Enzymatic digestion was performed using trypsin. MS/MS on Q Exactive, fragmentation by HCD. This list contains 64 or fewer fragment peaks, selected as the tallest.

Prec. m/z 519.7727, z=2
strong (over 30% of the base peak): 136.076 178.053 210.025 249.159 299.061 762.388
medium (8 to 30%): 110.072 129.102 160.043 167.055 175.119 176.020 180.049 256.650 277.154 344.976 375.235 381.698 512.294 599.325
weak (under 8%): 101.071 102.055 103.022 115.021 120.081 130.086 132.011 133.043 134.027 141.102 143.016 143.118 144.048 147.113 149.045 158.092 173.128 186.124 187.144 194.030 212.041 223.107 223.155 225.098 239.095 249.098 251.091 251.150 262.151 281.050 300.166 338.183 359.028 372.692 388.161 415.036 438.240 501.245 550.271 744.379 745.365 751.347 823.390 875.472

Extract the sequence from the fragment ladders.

Precursor (2+) at m/z 519.7727: neutral mass 1037.531 Da.

Take water plus a proton (19.018) as the start and read the y series from the C-terminus:
y1 175.119: +156.101 = R
y2 262.151: +87.032 = S
y3 375.235: +113.084 = L/I
y4 512.294: +137.059 = H
y5 599.325: +87.031 = S
y6 762.388: +163.063 = Y
y7 875.472: +113.084 = L/I
Spacing between the final y ion and MH+: 163.07 = Y

Spectrum assigned to YIYSHLSR (calc. 1037.529 Da). Caveat: nothing in these steps tells L from I.

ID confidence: 0.99
Peaks accounted for:
110.072	immonium H
136.076	immonium Y
158.092	y1-NH3
175.119	y1
223.155	int. HL-CO
225.098	int. SH
249.159	a2
251.150	int. HL
256.650	y4(2+)
262.151	y2
277.154	b2
300.166	y5(2+)
338.183	int. SHL
372.692	y6-H2O(2+)
375.235	y3
381.698	y6(2+)
388.161	int. YSH
438.240	y7(2+)
501.245	int. IYSH
512.294	y4
599.325	y5
744.379	y6-H2O
745.365	y6-NH3
762.388	y6
875.472	y7